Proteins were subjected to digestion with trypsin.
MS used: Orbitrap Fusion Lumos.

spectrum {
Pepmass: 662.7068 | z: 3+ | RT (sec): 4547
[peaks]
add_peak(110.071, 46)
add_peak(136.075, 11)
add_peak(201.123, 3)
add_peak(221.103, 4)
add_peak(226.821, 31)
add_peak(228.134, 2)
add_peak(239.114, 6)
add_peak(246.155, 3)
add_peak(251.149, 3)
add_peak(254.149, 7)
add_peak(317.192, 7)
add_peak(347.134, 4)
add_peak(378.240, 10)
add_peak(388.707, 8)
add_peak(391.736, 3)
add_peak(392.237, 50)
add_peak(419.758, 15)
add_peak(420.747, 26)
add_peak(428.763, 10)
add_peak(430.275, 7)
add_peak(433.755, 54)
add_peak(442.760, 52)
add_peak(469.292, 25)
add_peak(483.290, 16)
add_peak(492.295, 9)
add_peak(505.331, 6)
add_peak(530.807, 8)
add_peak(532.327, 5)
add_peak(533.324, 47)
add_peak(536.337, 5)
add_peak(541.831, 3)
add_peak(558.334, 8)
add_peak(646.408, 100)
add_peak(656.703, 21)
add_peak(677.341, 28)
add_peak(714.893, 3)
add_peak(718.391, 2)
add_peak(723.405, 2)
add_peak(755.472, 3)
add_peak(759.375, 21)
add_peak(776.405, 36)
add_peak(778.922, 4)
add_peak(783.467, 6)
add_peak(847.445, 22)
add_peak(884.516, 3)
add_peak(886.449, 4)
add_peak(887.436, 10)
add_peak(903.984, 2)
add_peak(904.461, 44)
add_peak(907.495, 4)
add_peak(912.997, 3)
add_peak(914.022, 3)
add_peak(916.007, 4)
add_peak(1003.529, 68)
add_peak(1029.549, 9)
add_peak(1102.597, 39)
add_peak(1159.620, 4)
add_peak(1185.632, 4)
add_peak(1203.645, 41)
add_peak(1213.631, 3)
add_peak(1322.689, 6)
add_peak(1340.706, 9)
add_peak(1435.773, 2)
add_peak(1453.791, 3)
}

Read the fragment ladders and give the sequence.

The 3+ precursor ion, m/z 662.7068, has neutral mass 1985.099 Da.

For the y series, read from the C-terminus and start from water plus a proton (19.018):
y2 246.155: +227.137 = perhaps A + R, or L/I + N, or Q + V (order unknown)
y3 317.192: +71.037 = A
y4 430.275: +113.083 = L/I
y5 558.334: +128.059 = Q
y(n) 776.405: +218.071 = perhaps A + M(+15.99), or M + S (order unknown)
y(n) 904.461: +128.056 = Q
y(n) 1003.529: +99.068 = V
y(n) 1102.597: +99.068 = V
y(n) 1203.645: +101.048 = T
y(n) 1340.706: +137.061 = H
y(n) 1453.791: +113.085 = L/I
MH+ exceeds the last y ion by 532.31, corresponding to perhaps D + L/I, or E + V, or M + P, after taking off the terminal +304.21 (order unknown)

b series, read from the N-terminus, starting from a proton (1.007):
b2 533.324: +532.317 = perhaps D + L/I, or E + V, or M + P, after taking off the terminal +304.21 (order unknown)
b3 646.408: +113.084 = L/I
b4 783.467: +137.059 = H
b5 884.516: +101.049 = T

From these steps alone: [gap 532.317]LHTVVQ[gap 218.071]QLA[gap 227.137]. Leu and Ile weigh the same, so both are written L.

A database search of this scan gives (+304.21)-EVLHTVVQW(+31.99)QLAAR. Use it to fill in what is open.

(+304.21)-EV accounts for the 532.317 gap (calc. 532.318).
W(+31.99) accounts for the 218.071 gap (calc. 218.069).
AR accounts for the 227.137 gap (calc. 227.138).
Whole peptide: calculated 1985.102 Da, measured 1985.099.

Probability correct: 90%
Fragment annotation: b3 at 646.408 | y8 at 1003.529 | b5-H2O++ at 433.755 | b5++ at 442.760 | b4++ at 392.237 | b2 at 533.324 | H immonium at 110.071 | y7 at 904.461 | y10 at 1203.645 | y9 at 1102.597 | y6 at 776.405 | y6-NH3 at 759.375 | precursor-H2O+++ at 656.703 | b6-H2O++ at 483.290 | y7-NH3 at 887.436 | b6++ at 492.295 | y11 at 1340.706 | y5 at 558.334 | y6++ at 388.707 | y4 at 430.275 | y3 at 317.192 | a2 at 505.331 | y11-H2O at 1322.689 | b4 at 783.467 | internal-HT at 239.114 | internal-HT-H2O at 221.103 | internal-QW(+31.99) at 347.134 | b10++ at 778.922 | y10-H2O at 1185.632 | internal-TV at 201.123 | b7++ at 541.831 | internal-LH at 251.149 | b9++ at 714.893 | b5 at 884.516 | a4 at 755.472 | y12 at 1453.791 | y2 at 246.155 | y12-H2O++ at 718.391 | internal-VQ at 228.134 | y12-H2O at 1435.773